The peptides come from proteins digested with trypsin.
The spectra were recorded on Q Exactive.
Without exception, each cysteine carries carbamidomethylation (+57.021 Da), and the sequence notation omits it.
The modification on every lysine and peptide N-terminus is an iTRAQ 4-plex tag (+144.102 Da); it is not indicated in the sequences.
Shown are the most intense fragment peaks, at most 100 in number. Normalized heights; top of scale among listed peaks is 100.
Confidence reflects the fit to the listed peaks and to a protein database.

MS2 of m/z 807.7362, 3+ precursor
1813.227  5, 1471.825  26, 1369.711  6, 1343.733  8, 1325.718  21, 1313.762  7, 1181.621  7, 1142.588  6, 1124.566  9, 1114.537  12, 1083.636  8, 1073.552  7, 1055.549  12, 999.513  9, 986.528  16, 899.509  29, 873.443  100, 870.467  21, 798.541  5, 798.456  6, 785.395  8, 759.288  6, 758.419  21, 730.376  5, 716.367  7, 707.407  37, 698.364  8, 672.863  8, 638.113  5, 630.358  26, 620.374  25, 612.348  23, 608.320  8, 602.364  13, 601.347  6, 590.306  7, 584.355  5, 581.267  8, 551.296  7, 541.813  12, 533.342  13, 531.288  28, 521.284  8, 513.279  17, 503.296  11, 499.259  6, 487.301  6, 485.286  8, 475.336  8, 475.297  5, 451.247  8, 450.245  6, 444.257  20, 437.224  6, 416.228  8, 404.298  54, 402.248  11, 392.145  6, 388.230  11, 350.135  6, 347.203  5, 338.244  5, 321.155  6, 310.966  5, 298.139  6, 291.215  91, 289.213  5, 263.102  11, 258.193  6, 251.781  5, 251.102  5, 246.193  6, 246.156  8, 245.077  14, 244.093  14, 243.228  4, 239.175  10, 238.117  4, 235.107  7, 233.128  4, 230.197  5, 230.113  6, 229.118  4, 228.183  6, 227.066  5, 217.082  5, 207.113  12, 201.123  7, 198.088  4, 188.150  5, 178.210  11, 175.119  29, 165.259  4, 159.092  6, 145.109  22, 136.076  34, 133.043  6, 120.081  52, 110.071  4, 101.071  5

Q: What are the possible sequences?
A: {"LGESVQDLSSFDEYSSELK": "99%"}

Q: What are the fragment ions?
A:
101.071 immonium Q
120.081 immonium F
136.076 immonium Y
145.109 intact tag
201.123 LS internal
207.113 SF-CO internal
217.082 ES internal
227.066 DE-H2O internal
229.118 DL internal
230.197 a1
235.107 SF internal
244.093 QD internal
245.077 DE internal
251.102 YS internal
258.193 b1
263.102 FD internal
291.215 y1
350.135 SFD internal
392.145 FDE internal
404.298 y2
444.257 b3
503.296 a4
513.279 b4-H2O
531.288 b4
533.342 y3
602.364 y4-H2O
612.348 b5-H2O
620.374 y4
630.358 b5
707.407 y5
758.419 b6
870.467 y6
873.443 b7
986.528 b8
999.513 y7
1055.549 b9-H2O
1073.552 b9
1114.537 y8
1142.588 b10-H2O

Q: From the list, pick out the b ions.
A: b1, b3, b4, b5, b6, b7, b8 and b9.

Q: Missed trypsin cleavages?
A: None were missed.

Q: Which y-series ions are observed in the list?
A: y1, y2, y3, y4, y5, y6, y7 and y8.